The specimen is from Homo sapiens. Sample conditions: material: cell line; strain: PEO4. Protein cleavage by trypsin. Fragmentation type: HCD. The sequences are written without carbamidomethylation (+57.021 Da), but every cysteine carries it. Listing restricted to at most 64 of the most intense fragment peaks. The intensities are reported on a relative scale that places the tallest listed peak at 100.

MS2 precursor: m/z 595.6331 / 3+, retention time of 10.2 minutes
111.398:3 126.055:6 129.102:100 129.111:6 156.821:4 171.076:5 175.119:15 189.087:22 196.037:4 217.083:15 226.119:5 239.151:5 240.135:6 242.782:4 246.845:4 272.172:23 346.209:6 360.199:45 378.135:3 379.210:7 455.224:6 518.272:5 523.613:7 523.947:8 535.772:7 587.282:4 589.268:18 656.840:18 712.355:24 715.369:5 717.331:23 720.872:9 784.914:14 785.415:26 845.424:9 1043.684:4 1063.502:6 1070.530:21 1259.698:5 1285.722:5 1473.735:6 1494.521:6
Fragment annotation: y1 = 175.119, a2 = 189.087, b2 = 217.083, internal PQ = 226.119, y3 = 360.199, b4-18 = 455.224, y13^3 = 523.613, y13^3 iso1 = 523.947, y9^2 = 535.772, b5 = 587.282, y5 = 589.268, y11^2 = 656.840, y12-17^2 = 712.355, b6 = 715.369, y6 = 717.331, y12^2 = 720.872, y13^2 = 784.914, y13^2 iso1 = 785.415, y7 = 845.424, y9 = 1070.530
Suggested sequence: SEKQNKPQKQNDGQR (confidence 0.90)
PTMs: none
Elemental formula: C71H121N27O27
Calculated mass: 1783.8925 Da
Explained intensity: 58%
Backbone bonds with an ion: 10 of 14
Source protein: Bifunctional glutamate/proline--tRNA ligase (EPRS1, P07814)
Residues: 972-986
Species: Homo sapiens
Observed mass: 1783.877 Da